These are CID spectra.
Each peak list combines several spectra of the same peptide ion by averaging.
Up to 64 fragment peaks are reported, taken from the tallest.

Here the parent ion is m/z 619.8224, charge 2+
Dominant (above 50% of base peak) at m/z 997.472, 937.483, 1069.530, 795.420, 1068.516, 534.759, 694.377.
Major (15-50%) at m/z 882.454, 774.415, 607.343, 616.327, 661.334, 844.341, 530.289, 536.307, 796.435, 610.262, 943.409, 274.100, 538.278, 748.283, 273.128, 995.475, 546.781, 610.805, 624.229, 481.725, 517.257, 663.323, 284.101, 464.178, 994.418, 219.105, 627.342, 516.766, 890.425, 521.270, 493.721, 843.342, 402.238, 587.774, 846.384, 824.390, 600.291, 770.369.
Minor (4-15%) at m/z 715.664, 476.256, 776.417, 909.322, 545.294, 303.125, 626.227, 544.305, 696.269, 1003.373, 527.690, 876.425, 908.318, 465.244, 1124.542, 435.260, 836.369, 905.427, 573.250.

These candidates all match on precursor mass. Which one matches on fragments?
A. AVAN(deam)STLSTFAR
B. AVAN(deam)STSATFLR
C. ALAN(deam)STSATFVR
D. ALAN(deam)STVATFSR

Selected: B, AVAN(deam)STSATFLR.

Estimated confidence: 99%
Peaks accounted for:
int AN(deam)S: 274.10
y_3: 435.26
y_10++: 534.76
y_4: 536.31
y_5: 607.34
parent-H2O++: 610.81
y_6: 694.38
y_7: 795.42
y_7 M+1: 796.44
y_8: 882.45
y_9: 997.47
y_10: 1068.52
y_10 M+1: 1069.53